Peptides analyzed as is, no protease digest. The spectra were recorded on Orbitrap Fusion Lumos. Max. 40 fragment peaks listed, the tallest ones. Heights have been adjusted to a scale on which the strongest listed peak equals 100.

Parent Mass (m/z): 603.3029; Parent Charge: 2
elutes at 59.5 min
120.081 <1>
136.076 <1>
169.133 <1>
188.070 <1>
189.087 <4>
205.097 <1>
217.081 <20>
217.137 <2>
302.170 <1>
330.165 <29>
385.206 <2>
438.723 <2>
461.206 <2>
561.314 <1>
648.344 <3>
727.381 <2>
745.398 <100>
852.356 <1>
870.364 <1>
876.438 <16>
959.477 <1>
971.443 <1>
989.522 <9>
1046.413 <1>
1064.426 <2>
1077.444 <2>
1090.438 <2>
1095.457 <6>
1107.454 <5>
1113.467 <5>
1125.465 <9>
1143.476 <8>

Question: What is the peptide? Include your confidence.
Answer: SELMPSSRLW
Probability correct: 0.99

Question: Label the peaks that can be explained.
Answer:
  189.087 a2
  205.097 y1
  217.081 b2
  302.170 a3
  330.165 b3
  438.723 y7++
  461.206 b4
  561.314 y4
  648.344 y5
  727.381 y6-H2O
  745.398 y6
  876.438 y7
  989.522 y8

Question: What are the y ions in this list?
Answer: y1, y4, y5, y6, y7 and y8.

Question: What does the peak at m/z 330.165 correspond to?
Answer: m/z 330.165 is labelled b3, which refers to the first 3 residues (SEL), charge 1+.

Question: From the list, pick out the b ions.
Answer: b2, b3 and b4.